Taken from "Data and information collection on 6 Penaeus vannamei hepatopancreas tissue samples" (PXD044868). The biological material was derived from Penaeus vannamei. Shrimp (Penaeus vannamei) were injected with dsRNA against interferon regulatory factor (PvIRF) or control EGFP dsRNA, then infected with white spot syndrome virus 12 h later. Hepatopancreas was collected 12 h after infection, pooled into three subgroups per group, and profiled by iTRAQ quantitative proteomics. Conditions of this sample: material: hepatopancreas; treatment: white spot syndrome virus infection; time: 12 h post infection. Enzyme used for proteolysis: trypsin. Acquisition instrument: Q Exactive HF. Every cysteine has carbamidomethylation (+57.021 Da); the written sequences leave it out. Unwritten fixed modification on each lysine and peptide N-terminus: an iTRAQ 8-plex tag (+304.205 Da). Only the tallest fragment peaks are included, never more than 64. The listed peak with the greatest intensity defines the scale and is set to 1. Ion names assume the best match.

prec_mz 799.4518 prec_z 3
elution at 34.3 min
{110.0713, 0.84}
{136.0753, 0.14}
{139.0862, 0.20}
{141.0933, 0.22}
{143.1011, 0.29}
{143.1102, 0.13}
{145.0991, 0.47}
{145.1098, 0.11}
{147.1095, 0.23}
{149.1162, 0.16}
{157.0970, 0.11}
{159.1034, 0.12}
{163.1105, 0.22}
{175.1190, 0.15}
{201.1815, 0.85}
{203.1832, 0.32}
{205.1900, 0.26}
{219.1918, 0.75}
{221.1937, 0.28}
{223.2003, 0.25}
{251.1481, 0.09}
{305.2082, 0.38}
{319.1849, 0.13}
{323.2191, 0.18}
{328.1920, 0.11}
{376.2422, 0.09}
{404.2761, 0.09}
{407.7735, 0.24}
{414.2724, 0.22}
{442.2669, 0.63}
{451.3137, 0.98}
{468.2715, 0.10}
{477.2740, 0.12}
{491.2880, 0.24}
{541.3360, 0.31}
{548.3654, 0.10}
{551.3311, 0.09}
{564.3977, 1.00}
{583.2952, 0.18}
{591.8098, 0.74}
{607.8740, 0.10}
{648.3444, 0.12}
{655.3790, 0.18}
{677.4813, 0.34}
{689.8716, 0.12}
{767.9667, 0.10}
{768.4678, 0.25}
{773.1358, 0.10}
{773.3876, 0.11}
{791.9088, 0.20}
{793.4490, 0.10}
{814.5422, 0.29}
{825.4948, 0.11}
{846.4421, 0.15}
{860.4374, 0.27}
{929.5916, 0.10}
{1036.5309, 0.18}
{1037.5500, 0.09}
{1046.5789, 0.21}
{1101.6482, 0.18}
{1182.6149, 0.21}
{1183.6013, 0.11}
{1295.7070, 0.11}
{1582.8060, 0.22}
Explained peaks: 110.0713 (immonium H) | 251.1481 (HI internal) | 319.1849 (b3-18^2) | 328.1920 (b3^2) | 407.7735 (y4^2) | 414.2724 (a1) | 442.2669 (b1) | 451.3137 (y1) | 468.2715 (b6-18^2) | 477.2740 (b6^2) | 541.3360 (b2) | 551.3311 (y7^2) | 564.3977 (y2) | 583.2952 (b8-17^2) | 591.8098 (b8^2) | 607.8740 (y8^2) | 648.3444 (b9^2) | 655.3790 (b3) | 677.4813 (y3) | 689.8716 (b10-18^2) | 768.4678 (b4) | 791.9088 (b12^2) | 793.4490 (parent-18^3) | 814.5422 (y4) | 825.4948 (b5) | 860.4374 (b13^2) | 1101.6482 (y7) | 1182.6149 (b8) | 1295.7070 (b9) | 1582.8060 (b12)
Best hit: HVNLGQNDITADHIIK (0.99)
Modifications: only the fixed ones | Calculated monoisotopic mass: 2395.3433 Da | Share of listed intensity explained: 53% | Cleavages seen: 12 of 15 | Protein match: Beta-1,3-glucan binding protein (C7M84_011250, A0A423T1V1) | Protein's organism: Penaeus vannamei | Measured neutral mass: 2395.334 Da | Specificity: one end was not made by the enzyme | Residues whose order the peaks leave open: N7-D8, T10-D12